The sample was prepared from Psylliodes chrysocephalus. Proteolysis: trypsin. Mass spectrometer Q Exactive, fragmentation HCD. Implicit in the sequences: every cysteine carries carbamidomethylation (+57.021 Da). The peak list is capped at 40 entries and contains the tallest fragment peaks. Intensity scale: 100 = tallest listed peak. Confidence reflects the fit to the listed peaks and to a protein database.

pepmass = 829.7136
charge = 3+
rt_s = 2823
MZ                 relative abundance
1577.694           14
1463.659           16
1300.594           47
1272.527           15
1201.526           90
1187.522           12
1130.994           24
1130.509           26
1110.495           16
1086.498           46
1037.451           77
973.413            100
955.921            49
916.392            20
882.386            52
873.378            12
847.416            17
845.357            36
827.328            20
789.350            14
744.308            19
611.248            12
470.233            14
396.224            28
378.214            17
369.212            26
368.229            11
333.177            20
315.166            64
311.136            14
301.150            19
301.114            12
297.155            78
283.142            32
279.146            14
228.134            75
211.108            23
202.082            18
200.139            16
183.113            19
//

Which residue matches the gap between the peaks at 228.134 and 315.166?
Observed 87.032, residue mass 87.032, matched to serine (S).

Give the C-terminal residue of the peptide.
Lysine (K).

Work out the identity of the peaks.
200.14: a2, 202.08: internal NS, 211.11: b2-NH3, 228.13: b2, 283.14: internal YF-CO, 297.16: b3-H2O, 301.11: internal GEN, 301.15: internal NSV, 311.14: internal YF, 315.17: b3, 333.18: y3, 396.22: b4-H2O, 470.23: y4, 744.31: y6, 789.35: y14++, 845.36: y7, 873.38: y16-H2O++, 882.39: y16++, 916.39: y8, 955.92: y17++, 973.41: y9, 1037.45: y18++, 1086.50: y10, 1130.51: y20++, 1201.53: y11, 1300.59: y12, 1463.66: y13, 1577.69: y14

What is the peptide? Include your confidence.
{"INSVYFGENYVDLGATNCHGEK": "99%"}

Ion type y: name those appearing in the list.
y3, y4, y6, y7, y8, y9, y10, y11, y12, y13, y14, y16, y17, y18 and y20.